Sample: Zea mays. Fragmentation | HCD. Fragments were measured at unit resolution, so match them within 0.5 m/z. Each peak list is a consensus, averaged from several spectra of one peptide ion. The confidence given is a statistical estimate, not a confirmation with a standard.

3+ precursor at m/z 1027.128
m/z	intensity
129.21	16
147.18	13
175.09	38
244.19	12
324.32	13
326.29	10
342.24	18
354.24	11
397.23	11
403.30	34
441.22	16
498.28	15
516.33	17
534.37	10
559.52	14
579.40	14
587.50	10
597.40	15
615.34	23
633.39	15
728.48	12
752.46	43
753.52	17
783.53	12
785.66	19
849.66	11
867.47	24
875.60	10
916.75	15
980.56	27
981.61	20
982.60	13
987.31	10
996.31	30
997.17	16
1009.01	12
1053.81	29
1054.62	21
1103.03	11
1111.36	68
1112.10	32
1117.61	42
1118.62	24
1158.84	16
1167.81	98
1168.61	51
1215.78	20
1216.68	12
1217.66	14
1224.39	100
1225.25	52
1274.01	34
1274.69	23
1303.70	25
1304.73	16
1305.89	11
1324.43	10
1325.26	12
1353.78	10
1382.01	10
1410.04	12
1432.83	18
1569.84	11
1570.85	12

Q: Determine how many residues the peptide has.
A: Its length is 28 residues.

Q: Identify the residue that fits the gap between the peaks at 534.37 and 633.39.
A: The gap equals 99.02 and corresponds to valine (V), which has a residue mass of 99.07.

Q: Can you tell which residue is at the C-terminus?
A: Arginine, symbol R.

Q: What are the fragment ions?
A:
- 403.30: y(3) +IDR
- 752.46: y(6) +SFD
- 867.47: y(7) +D
- 980.56: y(8) +L
- 1117.61: y(9) +H
- 559.52: y(9)^2
- 1216.68: y(10) +V
- 1303.70: y(11) +S
- 1432.83: y(12) +E
- 1569.84: y(13) +H
- 785.66: y(13)^2
- 996.31: y(16)^2 +C(cam)NF
- 1053.81: y(17)^2 +D
- 1111.36: y(18)^2 +D
- 1167.81: y(19)^2 +L
- 1224.39: y(20)^2 +I
- 1274.01: y(21)^2 +V
- 1324.43: y(22)^2 +T
- 1410.04: y(25)^2 +GGG
- 534.37: b(7)
- 633.39: b(8) +V
- 244.19: b(3)-H2O
- 516.33: b(7)-H2O
- 615.34: b(8)-H2O
- 728.48: b(9)-H2O
- 147.18: a(2)
- 175.09: b(2) or y(1)
- 753.52: y(6) isotope
- 981.61: y(8) isotope
- 1118.62: y(9) isotope
- 1304.73: y(11) isotope
- 1570.85: y(13) isotope

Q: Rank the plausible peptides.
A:
* SSSGGGTVILDDC(cam)NFHESVHLDSFDIDR - confident

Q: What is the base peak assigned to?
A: The m/z 1224.39 peak is y(20)^2, meaning the last 20 residues (ILDDCNFHESVHLDSFDIDR), charge 2+.

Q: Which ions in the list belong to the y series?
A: y3, y6, y7, y8, y9, y10, y11, y12, y13, y16, y17, y18, y19, y20, y21, y22 and y25.

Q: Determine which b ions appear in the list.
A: b7 and b8.